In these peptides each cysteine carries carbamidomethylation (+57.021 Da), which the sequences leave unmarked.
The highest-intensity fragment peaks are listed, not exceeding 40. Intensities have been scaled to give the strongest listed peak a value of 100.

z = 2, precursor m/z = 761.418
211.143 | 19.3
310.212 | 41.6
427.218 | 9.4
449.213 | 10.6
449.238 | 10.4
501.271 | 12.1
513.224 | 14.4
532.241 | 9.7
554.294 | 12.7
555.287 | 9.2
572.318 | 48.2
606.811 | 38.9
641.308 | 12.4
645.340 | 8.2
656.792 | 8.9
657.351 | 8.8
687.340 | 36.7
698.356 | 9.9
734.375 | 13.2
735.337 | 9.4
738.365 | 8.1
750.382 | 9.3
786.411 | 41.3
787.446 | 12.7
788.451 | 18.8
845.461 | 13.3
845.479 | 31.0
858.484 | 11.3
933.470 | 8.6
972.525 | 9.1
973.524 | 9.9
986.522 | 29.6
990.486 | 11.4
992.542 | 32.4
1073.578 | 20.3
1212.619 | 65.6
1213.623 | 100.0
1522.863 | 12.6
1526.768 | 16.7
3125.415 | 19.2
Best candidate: PLVPESIVDAPTQR - 99%
Molecular formula: C67H112N18O22
Calculated mass: 1520.8199 Da
Explained intensity: 44%
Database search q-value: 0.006
Protein: Nucleoporin pom152 (pom152, O94385)
Position in protein: 13-26
Neutral mass: 1520.821 Da
What each peak is: [(211.143, "b2"), (310.212, "b3"), (427.218, "int(PESI)"), (501.271, "y4"), (555.287, "y5-NH3"), (572.318, "y5"), (606.811, "y11²⁺"), (641.308, "int(PESIVD)"), (687.340, "y6"), (786.411, "y7"), (986.522, "y9"), (1212.619, "y11")]

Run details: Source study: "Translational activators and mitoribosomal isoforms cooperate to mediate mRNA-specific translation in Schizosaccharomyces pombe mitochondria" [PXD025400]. Sample from Schizosaccharomyces pombe 927. Cleaved with trypsin. Spectrometer: timsTOF Pro.